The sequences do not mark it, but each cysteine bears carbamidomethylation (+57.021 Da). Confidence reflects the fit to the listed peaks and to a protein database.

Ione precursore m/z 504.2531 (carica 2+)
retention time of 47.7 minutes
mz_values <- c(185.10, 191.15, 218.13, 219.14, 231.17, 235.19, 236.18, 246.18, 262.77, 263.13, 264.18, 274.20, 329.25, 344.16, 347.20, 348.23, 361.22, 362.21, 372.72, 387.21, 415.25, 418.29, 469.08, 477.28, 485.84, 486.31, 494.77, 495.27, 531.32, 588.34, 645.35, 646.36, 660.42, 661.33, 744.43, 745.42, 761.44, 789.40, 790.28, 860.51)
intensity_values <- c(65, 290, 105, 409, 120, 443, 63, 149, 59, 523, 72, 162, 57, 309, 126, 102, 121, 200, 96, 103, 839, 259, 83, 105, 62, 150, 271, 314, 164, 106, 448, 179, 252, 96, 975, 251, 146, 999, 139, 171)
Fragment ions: y7 789.40 | b2 219.14 | parent-H2O++ 495.27 | a2 191.15 | y4 418.29 | y6 660.42 | y8 860.51 | y5 531.32 | y3 347.20 | b4 477.28 | y2 218.13 | y3-H2O 329.25
Assignment: FAEELAEAK [0.99]
Monoisotopic mass: 1006.4971 Da; Error: -5.4 ppm; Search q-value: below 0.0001; Taxon: Prymnesium parvum; Order taken from the database: A8-K9

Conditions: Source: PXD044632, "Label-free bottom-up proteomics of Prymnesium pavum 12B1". Origin (species): Prymnesium parvum. Sample conditions: strain: 12B1; material: lyophilized cell pellet; extract: tryptic peptides (urea/SDS lysate). Cleaved with trypsin. The fragmentation method was CID, and the measurements were made on Orbitrap Fusion. The fragment scans are low resolution (about ±0.5 m/z).